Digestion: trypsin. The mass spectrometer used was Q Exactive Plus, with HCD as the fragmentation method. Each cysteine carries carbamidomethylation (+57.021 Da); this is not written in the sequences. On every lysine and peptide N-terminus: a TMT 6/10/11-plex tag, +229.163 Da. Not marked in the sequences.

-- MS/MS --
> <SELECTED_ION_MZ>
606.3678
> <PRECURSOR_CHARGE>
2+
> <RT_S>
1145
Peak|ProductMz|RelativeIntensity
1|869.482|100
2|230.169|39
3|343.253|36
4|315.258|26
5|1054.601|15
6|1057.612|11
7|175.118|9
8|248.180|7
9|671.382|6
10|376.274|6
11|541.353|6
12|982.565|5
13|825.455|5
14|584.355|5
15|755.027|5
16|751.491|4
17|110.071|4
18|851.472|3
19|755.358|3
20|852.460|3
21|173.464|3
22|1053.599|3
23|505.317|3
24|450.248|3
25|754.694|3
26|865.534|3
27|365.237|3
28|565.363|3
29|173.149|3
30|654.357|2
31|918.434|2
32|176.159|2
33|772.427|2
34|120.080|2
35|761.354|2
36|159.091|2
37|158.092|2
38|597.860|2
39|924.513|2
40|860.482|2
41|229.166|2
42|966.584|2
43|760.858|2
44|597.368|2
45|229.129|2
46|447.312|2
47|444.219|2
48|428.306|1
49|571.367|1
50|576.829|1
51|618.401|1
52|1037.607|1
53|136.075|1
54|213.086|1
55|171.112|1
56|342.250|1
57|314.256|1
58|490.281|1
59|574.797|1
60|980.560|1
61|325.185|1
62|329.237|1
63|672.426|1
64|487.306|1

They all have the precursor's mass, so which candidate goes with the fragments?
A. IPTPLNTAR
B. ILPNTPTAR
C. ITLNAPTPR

Option: A; peptide: IPTPLNTAR.

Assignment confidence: near certain, 99%
Explained peaks: 175.118 (y1 +R) | 671.382 (y6) | 772.427 (y7 +T) | 869.482 (y8 +P) | 343.253 (b1 +I) | 541.353 (b3 +PT) | 751.491 (b5 +PL) | 865.534 (b6 +N) | 966.584 (b7 +T) | 1037.607 (b8 +A) | 158.092 (y1-NH3) | 229.129 (y2-NH3) | 444.219 (y4-NH3) | 654.357 (y6-NH3) | 851.472 (y8-H2O) | 852.460 (y8-NH3) | 315.258 (a1) | 597.368 (p-H2O^2) | 597.860 (p-NH3^2) | 325.185 (internal-PLN) | 230.169 (cleaved tag)